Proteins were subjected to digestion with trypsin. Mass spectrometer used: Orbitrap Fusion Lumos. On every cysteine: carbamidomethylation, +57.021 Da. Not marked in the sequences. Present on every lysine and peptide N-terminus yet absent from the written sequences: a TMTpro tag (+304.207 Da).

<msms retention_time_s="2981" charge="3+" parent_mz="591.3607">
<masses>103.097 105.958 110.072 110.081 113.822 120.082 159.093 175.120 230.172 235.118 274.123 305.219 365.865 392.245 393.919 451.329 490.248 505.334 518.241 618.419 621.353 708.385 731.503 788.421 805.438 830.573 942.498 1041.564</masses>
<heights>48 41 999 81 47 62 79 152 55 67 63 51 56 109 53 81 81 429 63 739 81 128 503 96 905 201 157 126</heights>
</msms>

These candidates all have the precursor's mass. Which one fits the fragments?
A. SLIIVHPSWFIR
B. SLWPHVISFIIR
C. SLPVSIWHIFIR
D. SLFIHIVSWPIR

Answer: A
Number of matched b and y ions: 11 for A, 3 for B, 3 for C and 3 for D.

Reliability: confident, 99%
Labelled peaks: imm(H) = 110.072 | imm(F) = 120.082 | imm(W) = 159.093 | y1 = 175.120 | internal HP = 235.118 | b1 = 392.245 | b2 = 505.334 | internal PSWF = 518.241 | b3 = 618.419 | y4 = 621.353 | y5 = 708.385 | b4 = 731.503 | y6-NH3 = 788.421 | y6 = 805.438 | b5 = 830.573 | y7 = 942.498 | y8 = 1041.564